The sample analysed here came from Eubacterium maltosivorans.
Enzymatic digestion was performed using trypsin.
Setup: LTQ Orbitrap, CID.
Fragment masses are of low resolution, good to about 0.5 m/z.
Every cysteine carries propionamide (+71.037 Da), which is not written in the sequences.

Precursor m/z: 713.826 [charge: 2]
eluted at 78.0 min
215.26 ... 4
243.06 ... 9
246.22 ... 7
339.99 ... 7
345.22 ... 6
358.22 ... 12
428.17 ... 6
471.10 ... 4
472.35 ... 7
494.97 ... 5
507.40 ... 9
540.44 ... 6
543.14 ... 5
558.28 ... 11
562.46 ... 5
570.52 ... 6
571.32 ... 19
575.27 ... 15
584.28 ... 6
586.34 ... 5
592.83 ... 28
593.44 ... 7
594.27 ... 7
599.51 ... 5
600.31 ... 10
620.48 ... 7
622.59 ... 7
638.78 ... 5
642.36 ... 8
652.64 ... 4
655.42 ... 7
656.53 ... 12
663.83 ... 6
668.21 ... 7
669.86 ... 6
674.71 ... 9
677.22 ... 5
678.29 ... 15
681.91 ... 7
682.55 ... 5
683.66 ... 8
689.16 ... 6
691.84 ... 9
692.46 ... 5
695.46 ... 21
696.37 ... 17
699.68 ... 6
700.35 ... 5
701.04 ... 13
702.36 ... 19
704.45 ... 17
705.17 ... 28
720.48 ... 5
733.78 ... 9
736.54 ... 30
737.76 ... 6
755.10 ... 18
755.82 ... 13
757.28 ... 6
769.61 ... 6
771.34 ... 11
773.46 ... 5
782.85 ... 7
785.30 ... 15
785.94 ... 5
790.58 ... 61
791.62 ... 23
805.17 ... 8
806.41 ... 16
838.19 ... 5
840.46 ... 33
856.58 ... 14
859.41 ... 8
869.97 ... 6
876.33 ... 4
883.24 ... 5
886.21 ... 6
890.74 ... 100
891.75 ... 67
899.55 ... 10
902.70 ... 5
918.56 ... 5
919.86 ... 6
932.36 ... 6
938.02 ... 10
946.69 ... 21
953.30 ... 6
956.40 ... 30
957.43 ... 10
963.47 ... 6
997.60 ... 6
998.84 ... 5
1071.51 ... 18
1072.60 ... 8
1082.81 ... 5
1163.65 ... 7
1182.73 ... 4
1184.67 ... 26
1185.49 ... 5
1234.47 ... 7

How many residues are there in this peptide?
Number of residues: 12.

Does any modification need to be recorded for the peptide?
No reportable modification.

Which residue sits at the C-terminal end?
The residue is arginine (R).

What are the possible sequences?
- IELDGYNDNFAR [90%]

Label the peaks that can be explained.
215.26 a2 | 243.06 b2 | 246.22 y2 | 507.40 y4 | 592.83 y10^2+ | 705.17 precursor-H2O^2+ | 736.54 y6 | 899.55 y7 | 956.40 y8 | 957.43 y8 isotope | 1071.51 y9 | 1072.60 y9 isotope | 1163.65 b10-H2O | 1184.67 y10 | 1185.49 y10 isotope

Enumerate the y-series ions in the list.
y2, y4, y6, y7, y8, y9 and y10.